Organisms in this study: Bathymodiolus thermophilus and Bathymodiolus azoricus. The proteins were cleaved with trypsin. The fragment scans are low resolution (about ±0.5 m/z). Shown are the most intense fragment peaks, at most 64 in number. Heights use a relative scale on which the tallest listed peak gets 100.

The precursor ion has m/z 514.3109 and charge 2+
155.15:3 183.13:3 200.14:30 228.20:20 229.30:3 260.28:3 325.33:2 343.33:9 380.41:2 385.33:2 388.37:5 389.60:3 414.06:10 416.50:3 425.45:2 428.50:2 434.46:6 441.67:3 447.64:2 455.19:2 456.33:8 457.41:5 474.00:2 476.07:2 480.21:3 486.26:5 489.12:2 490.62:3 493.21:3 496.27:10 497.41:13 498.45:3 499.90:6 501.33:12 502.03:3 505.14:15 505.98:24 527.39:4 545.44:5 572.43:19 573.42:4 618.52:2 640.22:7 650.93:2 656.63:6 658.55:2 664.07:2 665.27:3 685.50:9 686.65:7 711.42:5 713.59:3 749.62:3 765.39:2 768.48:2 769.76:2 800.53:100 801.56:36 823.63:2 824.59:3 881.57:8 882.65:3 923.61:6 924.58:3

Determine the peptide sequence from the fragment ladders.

A precursor at m/z 514.3109 with charge 2+ means a neutral mass of 1026.607 Da.

Reading from the C-terminal end, the y series starts at water plus a proton (19.018):
y2 260.28: +241.26 = a mass that would fit K/Q + L/I
y3 388.37: +128.09 = K/Q
y4 501.33: +112.96 = L/I
y5 572.43: +71.10 = A
y6 685.50: +113.07 = L/I
y7 800.53: +115.03 = D
From the last y ion to the intact peptide (MH+): 227.08 = a mass that would fit A + R, or K/Q + V, or L/I + N

b ladder as read from the N-terminus, with a proton (1.007) as the base:
b2 228.20: +227.19 = a mass that would fit A + R, or K/Q + V, or L/I + N
b4 456.33: +228.13 = a mass that would fit D + L/I, or E + V, or M + P, or N + N
b5 527.39: +71.06 = A
b7 768.48: +241.09 = a mass that would fit K/Q + L/I
b8 881.57: +113.09 = L/I
Remainder from the last b ion to MH+ minus water: 128.03 = K/Q

So far the sequence reads [gap 227.19]DLAL(K/Q)L(K/Q), with masses in place of the unread parts. L is written for L/I.

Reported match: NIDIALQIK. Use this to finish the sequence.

227.19 Da is NI, whose residues add up to 227.127.
The peptide's calculated mass is 1026.607 Da.

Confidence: 99%
Explained peaks:
800.53 → y7
801.56 → y7 M+1
200.14 → a2
228.20 → b2
572.43 → y5
505.14 → parent-H2O(2+)
501.33 → y4
685.50 → y6
343.33 → b3 or y6(2+)
456.33 → b4
881.57 → b8
388.37 → y3
573.42 → y5 M+1
527.39 → b5
260.28 → y2
882.65 → b8 M+1
768.48 → b7